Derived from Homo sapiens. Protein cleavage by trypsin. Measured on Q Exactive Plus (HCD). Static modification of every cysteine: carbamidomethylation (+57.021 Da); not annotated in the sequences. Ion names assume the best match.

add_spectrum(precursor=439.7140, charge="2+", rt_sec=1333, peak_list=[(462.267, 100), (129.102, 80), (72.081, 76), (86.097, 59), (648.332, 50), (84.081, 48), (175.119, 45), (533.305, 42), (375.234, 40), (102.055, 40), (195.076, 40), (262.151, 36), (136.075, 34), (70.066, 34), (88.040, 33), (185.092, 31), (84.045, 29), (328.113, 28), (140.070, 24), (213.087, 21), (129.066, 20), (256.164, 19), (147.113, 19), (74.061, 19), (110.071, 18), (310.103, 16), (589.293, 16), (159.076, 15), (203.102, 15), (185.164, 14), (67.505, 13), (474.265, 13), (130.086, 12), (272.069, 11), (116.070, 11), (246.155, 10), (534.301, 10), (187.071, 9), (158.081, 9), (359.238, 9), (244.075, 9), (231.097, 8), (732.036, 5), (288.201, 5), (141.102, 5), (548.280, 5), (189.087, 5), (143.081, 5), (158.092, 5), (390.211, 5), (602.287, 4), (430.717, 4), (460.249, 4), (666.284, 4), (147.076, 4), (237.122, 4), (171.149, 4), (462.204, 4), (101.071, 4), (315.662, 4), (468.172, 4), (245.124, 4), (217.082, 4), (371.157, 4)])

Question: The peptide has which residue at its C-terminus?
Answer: The residue is arginine (R).

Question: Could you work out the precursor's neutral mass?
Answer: 877.413 Da, from (m/z − 1.00728) × 2.

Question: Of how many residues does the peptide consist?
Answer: Residues: 8.

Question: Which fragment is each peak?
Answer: 74.061 imm(T); 84.045 imm(E-H2O); 86.097 imm(L/I); 88.040 imm(D); 102.055 a1; 158.092 y1-NH3; 175.119 y1; 203.102 a2; 213.087 b2-H2O; 231.097 b2; 245.124 y2-NH3; 262.151 y2; 315.662 y6-H2O^2; 328.113 b3-H2O; 375.234 y3; 462.267 y4; 533.305 y5; 648.332 y6

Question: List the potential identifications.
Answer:
1) ETDASLSR, 99%

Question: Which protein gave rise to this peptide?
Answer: AP-1 complex subunit gamma-like 2 (AP1G2, O75843), residues 357 to 364.

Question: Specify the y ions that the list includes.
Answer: y1, y2, y3, y4, y5 and y6.

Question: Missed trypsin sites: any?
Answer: Missed sites: 0.